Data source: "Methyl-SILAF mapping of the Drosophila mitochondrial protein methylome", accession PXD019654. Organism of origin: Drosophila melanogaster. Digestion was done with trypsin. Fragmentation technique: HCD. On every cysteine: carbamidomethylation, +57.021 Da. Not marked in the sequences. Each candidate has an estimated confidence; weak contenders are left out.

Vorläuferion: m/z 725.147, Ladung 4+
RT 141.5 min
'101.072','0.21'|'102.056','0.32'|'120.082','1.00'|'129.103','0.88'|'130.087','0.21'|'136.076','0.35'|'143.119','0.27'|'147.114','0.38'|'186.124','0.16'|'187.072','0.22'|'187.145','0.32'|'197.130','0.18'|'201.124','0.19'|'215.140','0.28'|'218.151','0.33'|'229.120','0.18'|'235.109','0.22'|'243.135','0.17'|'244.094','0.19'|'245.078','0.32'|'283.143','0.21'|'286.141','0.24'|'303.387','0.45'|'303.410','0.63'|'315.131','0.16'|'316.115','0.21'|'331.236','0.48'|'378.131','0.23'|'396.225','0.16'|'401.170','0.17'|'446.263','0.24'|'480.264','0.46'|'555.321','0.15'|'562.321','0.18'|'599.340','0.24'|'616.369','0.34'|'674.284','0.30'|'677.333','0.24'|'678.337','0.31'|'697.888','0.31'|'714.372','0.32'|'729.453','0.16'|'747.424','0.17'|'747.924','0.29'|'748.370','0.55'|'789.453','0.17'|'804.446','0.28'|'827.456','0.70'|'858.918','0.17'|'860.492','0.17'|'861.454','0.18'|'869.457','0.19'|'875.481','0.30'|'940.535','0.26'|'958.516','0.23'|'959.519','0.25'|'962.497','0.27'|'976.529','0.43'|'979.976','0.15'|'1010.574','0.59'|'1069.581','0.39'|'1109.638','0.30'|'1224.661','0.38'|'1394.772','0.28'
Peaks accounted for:
147.11,y1 +K
218.15,y2 +A
331.24,y3 +L
446.26,y4 +D
616.37,y6 +AV
729.45,y7 +I
1010.57,y10 +GSH
1109.64,y11 +V
555.32,y11(2+)
1224.66,y12 +D
1394.77,y14 +GI
697.89,y14(2+)
747.42,y15(2+) +V
869.46,y17(2+) +DE
480.26,b4
804.45,b8
875.48,b9 +A
976.53,b10 +T
129.10,y1-18
130.09,y1-17
201.12,y2-17
599.34,y6-17
958.52,b10-18
286.14,EVG internal
316.12,ADE internal
396.23,PVGAA internal
401.17,DEVG internal
102.06,imm. E
120.08,imm. F
747.92,y15(2+) 13C
959.52,b10-18 13C
Peptide: KFGFPVGAATLADEVGIDVGSHIAVDLAK (secure)
Modifications: none; Elemental formula: C132H209N33O40; Calculated monoisotopic mass: 2896.5335 Da; Intensity explained: 53%; Bond coverage: 16 of 28; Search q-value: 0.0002; Species: Drosophila melanogaster; Residues whose order the peaks leave open: K1-F4, P5-A8, L11-A12, D13-E14, G16-I17, G20-H22, A24-V25